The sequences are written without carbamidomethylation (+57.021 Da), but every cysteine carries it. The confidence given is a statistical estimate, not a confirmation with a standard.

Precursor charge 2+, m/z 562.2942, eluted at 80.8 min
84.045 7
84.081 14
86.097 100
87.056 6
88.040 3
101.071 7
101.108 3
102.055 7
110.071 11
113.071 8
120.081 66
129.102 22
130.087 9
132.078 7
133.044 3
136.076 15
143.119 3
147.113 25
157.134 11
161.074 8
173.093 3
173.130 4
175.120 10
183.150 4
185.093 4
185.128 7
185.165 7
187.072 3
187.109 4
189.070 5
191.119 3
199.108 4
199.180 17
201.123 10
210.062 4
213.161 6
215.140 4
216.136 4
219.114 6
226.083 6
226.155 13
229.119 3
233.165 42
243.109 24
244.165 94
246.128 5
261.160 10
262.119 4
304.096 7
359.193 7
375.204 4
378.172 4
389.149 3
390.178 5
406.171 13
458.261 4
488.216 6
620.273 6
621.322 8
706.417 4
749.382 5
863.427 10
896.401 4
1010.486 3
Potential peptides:
- LFNQYVDPK (prob. 99%)
Chemical formula: C53H78N12O15; Theoretical neutral mass: 1122.5710 Da; Mass error: +2.6 ppm; Bonds covered: 8 of 8; Taxon: Caenorhabditis elegans; Precursor neutral mass: 1122.574 Da; Residues whose order the peaks leave open: none
Fragment annotation:
  147.113 y1
  244.165 y2
  359.193 y3
  458.261 y4
  621.322 y5
  749.382 y6
  863.427 y7
  1010.486 y8
  261.160 b2
  375.204 b3
  129.102 y1-H2O
  130.087 y1-NH3
  226.155 y2-H2O
  233.165 a2
  243.109 internal-NQ
  262.119 internal-FN
  390.178 internal-FNQ
  406.171 internal-NQY
  84.045 immonium Q-NH3
  84.081 immonium K-NH3
  86.097 immonium L/I
  87.056 immonium N
  88.040 immonium D
  101.071 immonium Q
  101.108 immonium K
  120.081 immonium F
  136.076 immonium Y

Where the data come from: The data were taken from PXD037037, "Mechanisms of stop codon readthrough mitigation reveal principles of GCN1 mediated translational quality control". The study's record names Caenorhabditis elegans and Homo sapiens. Protease: trypsin. Which instrument and fragmentation? Q Exactive HF and HCD.